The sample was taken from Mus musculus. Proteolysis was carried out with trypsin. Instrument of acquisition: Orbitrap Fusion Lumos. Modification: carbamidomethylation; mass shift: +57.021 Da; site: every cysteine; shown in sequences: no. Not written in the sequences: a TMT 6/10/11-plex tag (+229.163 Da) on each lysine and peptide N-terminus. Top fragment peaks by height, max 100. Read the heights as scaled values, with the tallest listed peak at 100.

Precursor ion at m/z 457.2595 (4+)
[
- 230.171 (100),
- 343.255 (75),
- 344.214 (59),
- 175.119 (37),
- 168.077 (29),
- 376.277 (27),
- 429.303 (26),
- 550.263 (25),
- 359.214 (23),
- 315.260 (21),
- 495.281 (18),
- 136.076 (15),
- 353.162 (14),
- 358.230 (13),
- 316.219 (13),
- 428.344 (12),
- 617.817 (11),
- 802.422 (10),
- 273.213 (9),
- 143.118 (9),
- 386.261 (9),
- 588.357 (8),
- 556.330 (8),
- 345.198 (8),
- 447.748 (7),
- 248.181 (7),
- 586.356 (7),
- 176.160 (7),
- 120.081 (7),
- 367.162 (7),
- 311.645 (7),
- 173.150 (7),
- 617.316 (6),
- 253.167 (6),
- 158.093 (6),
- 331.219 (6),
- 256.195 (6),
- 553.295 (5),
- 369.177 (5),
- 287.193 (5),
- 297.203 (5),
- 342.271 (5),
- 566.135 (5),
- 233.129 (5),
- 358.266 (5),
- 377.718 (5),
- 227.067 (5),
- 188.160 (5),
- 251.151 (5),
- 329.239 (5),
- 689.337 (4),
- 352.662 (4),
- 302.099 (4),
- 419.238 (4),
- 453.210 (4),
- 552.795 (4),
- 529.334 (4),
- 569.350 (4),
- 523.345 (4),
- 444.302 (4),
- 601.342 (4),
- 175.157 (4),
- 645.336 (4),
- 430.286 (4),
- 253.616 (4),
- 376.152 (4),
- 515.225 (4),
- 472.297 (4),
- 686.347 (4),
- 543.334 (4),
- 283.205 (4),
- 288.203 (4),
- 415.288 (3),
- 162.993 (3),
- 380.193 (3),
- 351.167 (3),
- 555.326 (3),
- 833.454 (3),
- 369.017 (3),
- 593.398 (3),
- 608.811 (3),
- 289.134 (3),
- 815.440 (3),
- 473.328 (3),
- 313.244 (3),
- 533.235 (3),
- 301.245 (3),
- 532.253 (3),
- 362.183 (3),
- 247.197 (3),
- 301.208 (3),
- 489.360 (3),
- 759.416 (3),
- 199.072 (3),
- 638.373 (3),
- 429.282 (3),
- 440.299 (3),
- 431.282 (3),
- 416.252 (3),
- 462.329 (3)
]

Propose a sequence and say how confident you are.
LIHEDGIIRPYDR [0.99]

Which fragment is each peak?
175.119: y1, 453.210: y3, 550.263: y4, 495.281: y8++, 552.795: y9++, 617.316: y10++, 343.255: b1, 593.398: b3, 297.203: b3++, 419.238: b5++, 447.748: b6++, 158.093: y1-NH3, 532.253: y4-H2O, 533.235: y4-NH3, 689.337: y5-NH3, 802.422: y6-NH3, 315.260: a1, 428.344: a2, 302.099: internal EDG, 362.183: internal IHE-H2O, 376.152: internal PYD, 380.193: internal IHE, 440.299: internal GIIR, 136.076: Y immonium, 230.171: tag ion, 553.295: y9++ isotope

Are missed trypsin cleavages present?
No missed sites.

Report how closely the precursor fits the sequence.
The error is +2.2 ppm, given a calculated m/z of 457.2585.

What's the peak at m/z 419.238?
The peak at m/z 419.238 comes from b5++, that is, the first 5 residues (LIHED), charge 2+.

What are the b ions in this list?
b1, b3, b5 and b6.